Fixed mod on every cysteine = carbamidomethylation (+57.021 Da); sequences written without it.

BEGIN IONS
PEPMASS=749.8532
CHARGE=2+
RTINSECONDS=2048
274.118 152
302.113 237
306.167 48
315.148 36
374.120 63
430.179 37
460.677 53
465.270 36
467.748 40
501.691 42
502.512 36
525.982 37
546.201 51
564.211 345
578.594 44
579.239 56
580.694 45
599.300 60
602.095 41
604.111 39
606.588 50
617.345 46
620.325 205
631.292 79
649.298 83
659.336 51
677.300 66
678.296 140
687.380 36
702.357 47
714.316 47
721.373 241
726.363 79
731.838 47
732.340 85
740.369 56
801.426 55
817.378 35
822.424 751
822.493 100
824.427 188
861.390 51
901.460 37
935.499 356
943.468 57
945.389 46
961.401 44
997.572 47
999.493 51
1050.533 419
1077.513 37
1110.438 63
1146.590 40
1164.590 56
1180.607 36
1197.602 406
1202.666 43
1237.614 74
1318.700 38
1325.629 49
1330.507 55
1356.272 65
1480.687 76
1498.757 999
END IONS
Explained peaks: 620.33: y6, 721.37: y7, 822.42: y8, 935.50: y9, 1050.53: y10, 1197.60: y11, 599.30: y11++, 302.11: b2, 564.21: b4, 677.30: b5, 546.20: b4-H2O, 861.39: b7-H2O, 274.12: a2, 649.30: a5
Hits:
1) DWFDITTETATAK | confident
Chemical formula: C67H99N15O24
Explained intensity: 48%
Residues the ladder does not order: D1-W2, E8-K13

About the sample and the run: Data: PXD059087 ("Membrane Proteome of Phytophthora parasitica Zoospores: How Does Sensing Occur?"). The sample material stems from Phytophthora nicotianae. Conditions of this sample: material: zoospore cell body membrane fraction; time: zoospore stage; medium: V8 liquid medium, then 2% water agar for 7 days, zoospores released in water; extract: membrane-enriched (Mem-PER), SDS-PAGE gel band in-gel tryptic digest. Proteolytic enzyme: trypsin. Instrument used: timsTOF Pro.